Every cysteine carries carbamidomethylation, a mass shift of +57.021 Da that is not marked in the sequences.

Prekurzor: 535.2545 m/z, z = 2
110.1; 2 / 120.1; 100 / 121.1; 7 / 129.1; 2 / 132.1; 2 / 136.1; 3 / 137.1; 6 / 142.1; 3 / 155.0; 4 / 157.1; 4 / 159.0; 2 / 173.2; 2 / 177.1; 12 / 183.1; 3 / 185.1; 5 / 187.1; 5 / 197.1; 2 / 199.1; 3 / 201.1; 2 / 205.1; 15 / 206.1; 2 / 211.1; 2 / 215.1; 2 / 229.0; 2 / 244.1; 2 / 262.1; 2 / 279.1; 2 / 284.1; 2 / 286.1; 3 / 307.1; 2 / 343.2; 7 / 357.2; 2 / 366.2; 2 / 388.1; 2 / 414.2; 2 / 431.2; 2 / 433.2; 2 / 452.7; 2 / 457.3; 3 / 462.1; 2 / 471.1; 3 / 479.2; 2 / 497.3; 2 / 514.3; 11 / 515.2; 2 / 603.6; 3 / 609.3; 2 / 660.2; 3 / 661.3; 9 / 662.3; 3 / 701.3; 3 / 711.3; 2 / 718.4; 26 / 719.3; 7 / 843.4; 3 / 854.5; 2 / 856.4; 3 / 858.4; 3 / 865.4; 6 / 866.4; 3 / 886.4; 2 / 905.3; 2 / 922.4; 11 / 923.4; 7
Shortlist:
1) FGFGFGNGMK[Label:13C(6)15N(2)]: secure
Mods: a heavy SILAC label on K10; Mass error: +0.2 ppm; Explained intensity: 42%; Backbone bonds with an ion: 9 of 9; Source protein: A-kinase anchor protein 8-like (AKAP8L, Q9ULX6); Species: Homo sapiens; Precursor neutral mass: 1068.494 Da
Labelled peaks: y1-18 at 137.1, y1 at 155.0, a2 at 177.1, b2-18 at 187.1, b2 at 205.1, y2 at 286.1, y3 at 343.2, y8^2 at 433.2, y4 at 457.3, y5-17 at 497.3, y5 at 514.3, y5 isotope at 515.2, y6 at 661.3, y6 isotope at 662.3, y7-17 at 701.3, y7 at 718.4, y7 isotope at 719.3, y8 at 865.4, y8 isotope at 866.4, y9 at 922.4, y9 isotope at 923.4

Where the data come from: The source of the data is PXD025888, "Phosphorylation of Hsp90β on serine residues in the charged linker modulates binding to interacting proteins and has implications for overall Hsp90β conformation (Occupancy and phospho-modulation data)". Taxon: Homo sapiens. Instrument: Orbitrap Fusion. Fragments were measured at unit resolution, so match them within 0.5 m/z.